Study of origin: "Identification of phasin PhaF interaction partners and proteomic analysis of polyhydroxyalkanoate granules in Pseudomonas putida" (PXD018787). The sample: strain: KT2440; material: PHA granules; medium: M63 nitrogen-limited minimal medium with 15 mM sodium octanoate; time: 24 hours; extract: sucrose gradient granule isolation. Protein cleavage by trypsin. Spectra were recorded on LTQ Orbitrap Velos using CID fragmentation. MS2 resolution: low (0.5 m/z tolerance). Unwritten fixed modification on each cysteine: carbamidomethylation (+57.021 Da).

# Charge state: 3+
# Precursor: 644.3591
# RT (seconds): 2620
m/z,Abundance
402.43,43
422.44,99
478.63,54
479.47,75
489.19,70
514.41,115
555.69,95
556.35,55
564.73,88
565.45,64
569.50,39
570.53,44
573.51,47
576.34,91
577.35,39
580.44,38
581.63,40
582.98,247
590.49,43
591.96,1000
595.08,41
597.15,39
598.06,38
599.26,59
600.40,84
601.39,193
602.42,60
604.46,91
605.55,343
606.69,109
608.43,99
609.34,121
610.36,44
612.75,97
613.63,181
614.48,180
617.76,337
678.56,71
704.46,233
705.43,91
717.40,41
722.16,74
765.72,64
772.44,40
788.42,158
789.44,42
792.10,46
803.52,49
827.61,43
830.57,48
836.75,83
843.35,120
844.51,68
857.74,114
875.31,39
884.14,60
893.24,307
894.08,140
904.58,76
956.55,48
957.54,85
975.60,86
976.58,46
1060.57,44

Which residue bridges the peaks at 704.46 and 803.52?
Gap 99.06: valine (V), residue mass 99.07.

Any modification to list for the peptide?
None to report.

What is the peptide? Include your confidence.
{"RPIYAGNAIATVQSSAAIK": 0.99}

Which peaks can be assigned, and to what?
576.34	y6
704.46	y7 +Q
803.52	y8 +V
904.58	y9 +T
975.60	y10 +A
580.44	y12^2 +AI
601.39	b5
772.44	b7 +GN
843.35	b8 +A
422.44	b8^2
956.55	b9 +I
514.41	b10^2 +A
564.73	b11^2 +T
678.56	b13^2 +VQ
836.75	b17^2
893.24	b18^2 +I
957.54	y10-H2O
605.55	b12-H2O^2
577.35	y6 iso1
602.42	b5 iso1
705.43	y7 iso1
844.51	b8 iso1
976.58	y10 iso1

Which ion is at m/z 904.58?
That's y9 at m/z 904.58, in other words the last 9 residues (TVQSSAAIK), charge 1+.